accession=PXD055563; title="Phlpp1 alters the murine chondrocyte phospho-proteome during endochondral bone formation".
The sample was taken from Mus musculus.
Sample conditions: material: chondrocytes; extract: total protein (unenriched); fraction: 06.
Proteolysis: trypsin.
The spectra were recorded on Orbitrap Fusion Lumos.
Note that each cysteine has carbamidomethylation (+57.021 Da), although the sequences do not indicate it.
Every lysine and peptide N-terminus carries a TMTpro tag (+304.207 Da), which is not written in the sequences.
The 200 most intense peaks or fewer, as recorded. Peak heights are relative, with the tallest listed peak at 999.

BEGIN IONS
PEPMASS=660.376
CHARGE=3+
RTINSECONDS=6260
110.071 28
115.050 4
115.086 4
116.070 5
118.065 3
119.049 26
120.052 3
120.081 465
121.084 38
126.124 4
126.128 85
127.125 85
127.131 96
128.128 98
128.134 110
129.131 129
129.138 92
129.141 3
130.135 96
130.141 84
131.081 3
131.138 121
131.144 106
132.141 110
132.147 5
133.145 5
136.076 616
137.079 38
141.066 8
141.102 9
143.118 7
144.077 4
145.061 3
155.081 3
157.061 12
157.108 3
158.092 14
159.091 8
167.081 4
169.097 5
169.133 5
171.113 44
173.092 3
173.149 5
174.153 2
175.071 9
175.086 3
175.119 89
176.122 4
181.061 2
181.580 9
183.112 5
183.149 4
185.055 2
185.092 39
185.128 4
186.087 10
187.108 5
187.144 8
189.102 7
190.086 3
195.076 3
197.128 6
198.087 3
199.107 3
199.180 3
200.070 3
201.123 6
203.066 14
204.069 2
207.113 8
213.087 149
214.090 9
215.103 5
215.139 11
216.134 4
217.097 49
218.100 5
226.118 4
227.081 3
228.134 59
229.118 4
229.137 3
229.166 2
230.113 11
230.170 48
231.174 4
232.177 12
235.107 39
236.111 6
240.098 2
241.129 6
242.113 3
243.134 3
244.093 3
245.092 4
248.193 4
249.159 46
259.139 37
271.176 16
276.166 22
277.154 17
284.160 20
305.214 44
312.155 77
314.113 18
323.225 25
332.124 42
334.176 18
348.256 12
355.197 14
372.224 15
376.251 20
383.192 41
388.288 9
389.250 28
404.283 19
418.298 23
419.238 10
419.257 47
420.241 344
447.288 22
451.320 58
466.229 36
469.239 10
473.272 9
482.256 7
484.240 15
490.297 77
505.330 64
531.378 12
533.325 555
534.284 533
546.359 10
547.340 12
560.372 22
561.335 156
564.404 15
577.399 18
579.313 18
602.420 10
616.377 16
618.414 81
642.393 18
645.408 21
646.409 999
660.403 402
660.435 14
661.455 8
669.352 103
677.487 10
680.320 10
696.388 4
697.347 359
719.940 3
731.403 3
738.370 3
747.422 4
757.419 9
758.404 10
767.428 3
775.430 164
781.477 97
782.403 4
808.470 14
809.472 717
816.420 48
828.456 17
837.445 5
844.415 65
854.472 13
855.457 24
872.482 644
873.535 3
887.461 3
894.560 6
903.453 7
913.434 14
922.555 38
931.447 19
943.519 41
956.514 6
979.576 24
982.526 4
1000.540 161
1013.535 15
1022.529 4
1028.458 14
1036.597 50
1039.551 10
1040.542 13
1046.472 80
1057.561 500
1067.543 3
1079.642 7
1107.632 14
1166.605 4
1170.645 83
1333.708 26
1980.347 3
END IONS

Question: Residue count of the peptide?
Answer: 16 residues in total.

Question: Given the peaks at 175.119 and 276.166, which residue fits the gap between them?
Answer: Between the peaks lies a gap of 101.047, matching threonine (T), for which the residue mass is 101.048.

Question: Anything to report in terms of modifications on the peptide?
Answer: Negative.

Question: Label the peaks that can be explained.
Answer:
y1 +R	175.119
y2 +T	276.166
y3 +L	389.250
y4 +T	490.297
y5 +A	561.335
y7 +DV	775.430
y8 +P	872.482
y9 +A	943.519
y10 +G	1000.540
y11 +G	1057.561
y12 +I	1170.645
y13 +Y	1333.708
b1 +D	420.241
b2 +I	533.325
b3 +I	646.409
b4 +Y	809.472
b5 +I	922.555
b6 +G	979.576
b7 +G	1036.597
b8 +A	1107.632
y1-H2O	157.108
y1-NH3	158.092
y2-NH3	259.139
y3-NH3	372.224
y4-NH3	473.272
y6-H2O	642.393
y7-H2O	757.419
y7-NH3	758.404
y8-H2O	854.472
y8-NH3	855.457
y10-H2O	982.526
y11-H2O	1039.551
y11-NH3	1040.542
a2	505.330
a3	618.414
a4	781.477
a5	894.560
a8	1079.642
int GG	115.050
int AP-CO	141.102
int IG-CO	143.118
int AT-H2O	155.081
int AP	169.097
int IG	171.113
int AT	173.092
int PD-CO	185.092
int GGA	186.087
int DV-CO	187.108
int TL-CO	187.144
int TL-H2O	197.128
int PD	213.087
int DV	215.103
int TL	215.139
int GAP	226.118
int IGG	228.134
int IY-CO	249.159
int IY	277.154
int PDV	312.155
int YIG	334.176
int APDV	383.192
int PDVAT	484.240
imm. Y	136.076
whole tag	305.214
reporter	126.124
reporter	126.128
reporter	127.125
reporter	127.131
reporter	128.128
reporter	128.134
reporter	129.131
reporter	129.138
reporter	129.141
reporter	130.135
reporter	130.141
reporter	131.138
reporter	131.144
reporter	132.141
reporter	132.147
reporter	133.145
imm. Y 13C	137.079
y1 13C	176.122
int PD 13C	214.090
int IGG 13C	229.137

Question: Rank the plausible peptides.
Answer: DIIYIGGAPDVATLTR (prob. 99%)

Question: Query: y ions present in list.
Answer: y1, y2, y3, y4, y5, y7, y8, y9, y10, y11, y12 and y13.

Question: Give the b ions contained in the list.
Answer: b1, b2, b3, b4, b5, b6, b7 and b8.

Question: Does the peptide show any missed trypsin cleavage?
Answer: The peptide contains none.

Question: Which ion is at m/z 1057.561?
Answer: m/z 1057.561 represents y11, namely the last 11 residues (GGAPDVATLTR), charge 1+.